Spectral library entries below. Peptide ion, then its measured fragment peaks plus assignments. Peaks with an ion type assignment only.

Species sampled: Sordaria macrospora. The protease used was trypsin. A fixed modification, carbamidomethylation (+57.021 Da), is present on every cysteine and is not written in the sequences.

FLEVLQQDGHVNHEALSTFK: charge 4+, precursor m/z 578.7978
183.113 14 internal LS-H2O
185.129 2 internal AL
185.165 12 internal VL-CO
201.124 43 internal LS
211.108 7 internal EV-H2O
213.160 4 internal VL
215.139 8 internal LE-CO
225.123 4 internal LE-H2O
229.118 19 internal EV
233.165 100 a2
242.149 15 internal LQ
243.134 16 internal LE
261.160 32 b2
294.184 9 y2
310.116 3 internal DGH
324.192 7 internal LEV-H2O
341.216 2 internal VLQ
342.202 8 internal LEV
390.201 10 b3
395.227 8 y3
482.262 14 y4
489.269 2 b4
595.348 4 y5
666.378 16 y6
782.879 2 y14-H2O++
795.419 8 y7
846.912 3 y15-H2O++
932.489 3 y8
1029.490 3 y9-NH3
1046.530 21 y9
1145.580 9 y10
1339.670 9 y12
1454.705 7 y13
1565.739 16 y14-NH3
1582.757 11 y14
1693.797 25 y15-NH3
1823.896 8 y16
Certainty: 99%

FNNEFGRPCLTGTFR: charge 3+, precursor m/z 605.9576
175.119 10 y1
234.123 5 a2
245.091 19 b2-NH3
262.118 29 b2
305.159 2 y2-NH3
359.134 5 b3-NH3
361.198 2 internal FGR
376.160 3 b3
480.255 10 y4
581.300 17 y5
694.387 8 y6
720.856 9 y12++
769.361 5 y13-NH3++
777.878 14 y13++
826.385 8 y14-NH3++
834.897 7 y14++
854.414 2 y7
933.458 3 y8-H2O
951.476 100 y8
1164.592 43 y10
1311.657 45 y11
1422.688 10 y12-H2O
Certainty: 99%

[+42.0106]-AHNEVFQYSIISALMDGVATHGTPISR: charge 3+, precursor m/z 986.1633
251.114 38 b2
262.151 8 y2
272.160 5 internal ISA
276.133 7 internal FQ
343.160 5 internal NEV
365.156 28 b3
472.287 46 y4
494.198 73 b4
565.270 8 a5
573.337 9 y5
593.267 81 b5
630.357 50 y6
740.335 38 b6
767.417 56 y7
939.500 84 y9
1031.456 35 b8
1038.568 11 y10
1095.588 100 y11
1100.478 65 b9-H2O
1118.489 33 b9
1210.615 77 y12
1213.564 62 b10-H2O
1231.568 13 b10
1341.657 77 y13
1344.662 13 b11
1414.665 15 b12-NH3
1454.751 22 y14
1484.710 5 b13-H2O
1485.713 8 b13-H2O isotope
1525.789 10 y15
1612.808 48 y16
1615.796 5 b14
1725.901 21 y17
1726.904 26 y17 isotope
Certainty: 99%

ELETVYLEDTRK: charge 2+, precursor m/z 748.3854
129.102 5 y1-H2O
136.075 3 immonium Y
147.113 2 y1
173.128 3 internal TV-CO
201.123 2 internal TV
213.086 8 internal ET-H2O
215.139 25 a2
225.123 10 b2-H2O
231.098 5 internal ET
243.133 15 b2
303.213 2 y2
354.165 7 b3-H2O
372.178 6 b3
404.261 26 y3
455.212 19 b4-H2O
462.744 2 y7++
473.223 6 b4
519.289 7 y4
554.282 11 b5-H2O
562.799 2 y9++
572.290 3 b5
627.321 3 y10++
648.329 16 y5
717.345 3 b6-H2O
739.375 4 precursor-H2O++
761.415 29 y6
906.462 4 y7-H2O
907.448 1 y7-NH3
924.477 100 y7
1023.545 26 y8
1124.598 27 y9
1253.632 19 y10
Certainty: 99%

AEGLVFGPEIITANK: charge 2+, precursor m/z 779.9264
120.081 4 immonium F
129.103 4 y1-H2O
143.118 6 internal GL-CO
155.081 3 internal GP
171.113 9 internal GL
173.092 9 a2
187.072 3 internal EG
201.087 20 b2
258.108 61 b3
261.156 6 y2
270.181 12 internal GLV
282.145 2 internal EGL-H2O
284.124 3 internal GPE
300.155 10 internal EGL
332.192 7 y3
340.185 6 internal PEI
343.197 42 a4
371.190 28 b4
399.226 2 internal EGLV
433.240 30 y4
442.266 17 a5
453.271 2 internal PEII
470.258 8 b5
546.325 17 y5
589.333 3 a6
617.327 2 b6
625.356 2 internal PEIITA
659.411 9 y6
885.504 32 y8
925.492 3 y9-NH3
942.521 77 y9
1089.591 100 y10
1188.663 35 y11
1358.757 5 y13
Certainty: 99%